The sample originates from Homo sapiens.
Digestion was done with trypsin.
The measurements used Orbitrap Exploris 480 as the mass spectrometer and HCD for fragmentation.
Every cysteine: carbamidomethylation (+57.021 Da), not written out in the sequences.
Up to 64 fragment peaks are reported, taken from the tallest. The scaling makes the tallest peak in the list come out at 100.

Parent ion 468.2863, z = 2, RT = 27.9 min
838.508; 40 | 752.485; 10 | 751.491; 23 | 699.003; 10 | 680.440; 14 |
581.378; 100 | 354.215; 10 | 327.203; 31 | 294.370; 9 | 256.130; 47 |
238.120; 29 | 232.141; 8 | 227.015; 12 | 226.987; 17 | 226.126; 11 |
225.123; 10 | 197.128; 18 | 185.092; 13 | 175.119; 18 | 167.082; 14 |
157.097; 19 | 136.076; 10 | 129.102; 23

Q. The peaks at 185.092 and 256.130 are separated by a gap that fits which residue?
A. A gap of 71.038 fits alanine (A), residue mass 71.037.

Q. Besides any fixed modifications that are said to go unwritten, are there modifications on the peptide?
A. The answer is no.

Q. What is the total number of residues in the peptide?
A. It contains 9 residues.

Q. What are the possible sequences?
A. PSAVPLPVR
Confidence in the match: 0.99

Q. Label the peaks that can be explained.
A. {"a(2)": 157.097, "b(2)-H2O": 167.082, "y(1)": 175.119, "b(2)": 185.092, "int(VP)": 197.128, "b(3)-H2O": 238.120, "b(3)": 256.130, "y(3)-NH3": 354.215, "y(5)": 581.378, "y(6)": 680.440, "y(7)": 751.491, "y(8)": 838.508}